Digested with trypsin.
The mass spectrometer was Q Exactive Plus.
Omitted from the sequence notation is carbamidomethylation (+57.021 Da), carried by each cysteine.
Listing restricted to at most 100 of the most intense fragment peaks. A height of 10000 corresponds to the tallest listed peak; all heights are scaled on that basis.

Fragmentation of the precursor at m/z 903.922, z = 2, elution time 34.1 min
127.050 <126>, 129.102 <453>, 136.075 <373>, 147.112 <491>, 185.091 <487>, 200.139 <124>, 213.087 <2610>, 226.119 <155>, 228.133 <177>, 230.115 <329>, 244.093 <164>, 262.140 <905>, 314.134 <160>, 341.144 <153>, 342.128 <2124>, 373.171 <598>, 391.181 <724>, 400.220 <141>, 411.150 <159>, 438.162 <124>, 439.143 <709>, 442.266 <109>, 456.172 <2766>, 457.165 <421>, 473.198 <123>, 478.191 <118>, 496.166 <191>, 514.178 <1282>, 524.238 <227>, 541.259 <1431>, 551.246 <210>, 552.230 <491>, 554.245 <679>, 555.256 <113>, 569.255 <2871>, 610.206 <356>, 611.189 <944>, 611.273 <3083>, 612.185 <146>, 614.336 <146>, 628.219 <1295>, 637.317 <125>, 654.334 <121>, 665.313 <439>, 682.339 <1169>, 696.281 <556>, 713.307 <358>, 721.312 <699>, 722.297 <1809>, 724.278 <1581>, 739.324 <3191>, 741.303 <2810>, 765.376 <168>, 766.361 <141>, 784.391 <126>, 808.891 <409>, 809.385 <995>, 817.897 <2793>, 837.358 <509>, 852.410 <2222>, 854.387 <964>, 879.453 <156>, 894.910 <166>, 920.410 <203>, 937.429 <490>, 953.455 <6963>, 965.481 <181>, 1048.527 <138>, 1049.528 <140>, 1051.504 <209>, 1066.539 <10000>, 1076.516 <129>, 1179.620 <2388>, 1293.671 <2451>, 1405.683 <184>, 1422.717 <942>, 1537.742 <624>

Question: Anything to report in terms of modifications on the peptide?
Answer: No, none to report.

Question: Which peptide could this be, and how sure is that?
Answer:
1. GDPDENIITIQGYEDK	confident, 99%

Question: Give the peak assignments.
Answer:
- 129.102: y1-H2O
- 136.075: imm. Y
- 147.112: y1
- 185.091: DP-CO internal
- 200.139: NI-CO internal
- 213.087: DP internal
- 228.133: NI internal
- 244.093: EN internal
- 262.140: y2
- 342.128: PDE internal
- 373.171: y3-H2O
- 391.181: y3
- 400.220: TIQG internal
- 442.266: NIIT internal
- 456.172: PDEN internal
- 478.191: QGYE internal
- 496.166: b5-H2O
- 514.178: b5
- 554.245: y4
- 569.255: PDENI internal
- 610.206: b6-H2O
- 611.189: b6-NH3
- 628.219: b6
- 682.339: PDENII internal
- 713.307: a7
- 721.312: y6-H2O
- 722.297: y6-NH3
- 724.278: b7-NH3
- 739.324: y6
- 741.303: b7
- 808.891: y14-H2O^2+
- 809.385: y14-NH3^2+
- 817.897: y14^2+
- 837.358: b8-NH3
- 852.410: y7
- 854.387: b8
- 894.910: parent-H2O^2+
- 937.429: b9-H2O
- 953.455: y8
- 1048.527: y9-H2O
- 1049.528: y9-H2O 13C
- 1066.539: y9
- 1179.620: y10
- 1293.671: y11
- 1405.683: y12-NH3
- 1422.717: y12
- 1537.742: y13

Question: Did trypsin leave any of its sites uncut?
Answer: No missed cleavages.

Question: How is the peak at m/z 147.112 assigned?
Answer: m/z 147.112 represents y1, namely the last residue (K), charge 1+.

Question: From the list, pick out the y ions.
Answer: y1, y2, y3, y4, y6, y7, y8, y9, y10, y11, y12, y13 and y14.

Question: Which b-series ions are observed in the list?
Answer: b5, b6, b7 and b8.